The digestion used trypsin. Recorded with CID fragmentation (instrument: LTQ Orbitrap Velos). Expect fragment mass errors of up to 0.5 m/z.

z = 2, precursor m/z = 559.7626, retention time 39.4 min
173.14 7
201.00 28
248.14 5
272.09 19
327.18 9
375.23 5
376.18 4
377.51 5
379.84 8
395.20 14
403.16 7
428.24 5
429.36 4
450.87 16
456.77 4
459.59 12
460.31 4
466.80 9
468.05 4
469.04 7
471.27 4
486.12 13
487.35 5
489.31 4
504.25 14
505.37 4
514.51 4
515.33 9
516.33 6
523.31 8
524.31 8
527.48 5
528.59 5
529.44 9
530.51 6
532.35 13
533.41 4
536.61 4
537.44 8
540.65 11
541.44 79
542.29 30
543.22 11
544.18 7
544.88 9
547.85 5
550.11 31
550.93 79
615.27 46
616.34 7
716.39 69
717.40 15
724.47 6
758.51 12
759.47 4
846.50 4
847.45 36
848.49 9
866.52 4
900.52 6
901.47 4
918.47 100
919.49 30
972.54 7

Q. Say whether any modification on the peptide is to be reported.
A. No, nothing to report.

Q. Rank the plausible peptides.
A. AEAMTGYFTK
ID confidence: confident

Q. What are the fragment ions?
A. 248.14 is y2, 395.20 is y3, 615.27 is y5, 716.39 is y6, 847.45 is y7, 918.47 is y8, 459.59 is y8²⁺, 201.00 is b2, 272.09 is b3, 403.16 is b4, 504.25 is b5, 972.54 is b9, 900.52 is y8-H2O, 450.87 is y8-H2O²⁺, 515.33 is y9-H2O²⁺, 486.12 is b5-H2O, 173.14 is a2, 375.23 is a4, 550.93 is p-H2O²⁺, 505.37 is b5 iso1, 616.34 is y5 iso1, 717.40 is y6 iso1, 848.49 is y7 iso1, 919.49 is y8 iso1